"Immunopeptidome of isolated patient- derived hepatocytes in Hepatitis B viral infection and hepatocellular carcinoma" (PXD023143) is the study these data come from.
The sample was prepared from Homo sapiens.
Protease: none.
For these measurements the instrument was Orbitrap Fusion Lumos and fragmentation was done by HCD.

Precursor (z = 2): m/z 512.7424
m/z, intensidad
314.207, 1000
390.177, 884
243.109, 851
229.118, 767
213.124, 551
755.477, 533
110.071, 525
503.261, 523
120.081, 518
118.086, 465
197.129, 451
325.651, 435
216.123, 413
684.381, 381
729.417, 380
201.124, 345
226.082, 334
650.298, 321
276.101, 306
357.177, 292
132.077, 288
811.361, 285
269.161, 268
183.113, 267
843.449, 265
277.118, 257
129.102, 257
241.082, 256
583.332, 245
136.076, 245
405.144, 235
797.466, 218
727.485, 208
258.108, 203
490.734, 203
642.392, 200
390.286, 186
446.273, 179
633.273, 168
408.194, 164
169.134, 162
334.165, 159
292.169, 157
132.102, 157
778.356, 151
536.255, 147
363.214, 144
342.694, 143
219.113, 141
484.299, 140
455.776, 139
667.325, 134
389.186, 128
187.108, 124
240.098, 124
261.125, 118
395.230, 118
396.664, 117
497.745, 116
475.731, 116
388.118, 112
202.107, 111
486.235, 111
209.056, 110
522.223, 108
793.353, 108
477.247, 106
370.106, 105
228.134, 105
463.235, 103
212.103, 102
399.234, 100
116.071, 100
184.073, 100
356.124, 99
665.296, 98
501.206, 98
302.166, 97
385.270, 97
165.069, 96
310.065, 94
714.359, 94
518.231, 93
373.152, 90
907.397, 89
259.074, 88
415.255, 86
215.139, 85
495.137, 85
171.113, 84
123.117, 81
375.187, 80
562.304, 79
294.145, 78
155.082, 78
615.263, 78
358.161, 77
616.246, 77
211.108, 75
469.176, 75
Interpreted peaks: 118.086 = y1, 120.081 = F immonium, 226.082 = b2-NH3, 229.118 = y2-H2O, 243.109 = b2, 357.177 = y3-H2O, 358.161 = y3-NH3, 373.152 = b3-NH3, 375.187 = y3, 389.186 = int LM(ox)Q, 390.177 = b3, 405.144 = int M(ox)QE, 408.194 = int FLM(ox), 486.235 = b4-NH3, 503.261 = b4, 518.231 = int LM(ox)QE, 522.223 = y4, 536.255 = int QFLM(ox), 633.273 = b5-NH3, 650.298 = b5, 714.359 = b6-CH4SO, 778.356 = b6, 907.397 = b7
Rank 1: NQFLM(ox)QEV (99%)
Modifications: oxidation on M5
Error: +0.7 ppm
Intensity explained: 31%
Backbone bonds with an ion: 6 of 7
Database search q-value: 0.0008
From protein: Constitutive coactivator of PPAR-gamma-like protein 2 (FAM120C, Q9NX05)
Protein positions: 290-297
Taxon: Homo sapiens
Residues the ladder does not order: N1-Q2
Apparently also in the isolation window: DLLTHLTGR, charge 2, m/z 513.29; its peaks: 446.273 = y4, 583.332 = y5, 684.381 = y6, 797.466 = y7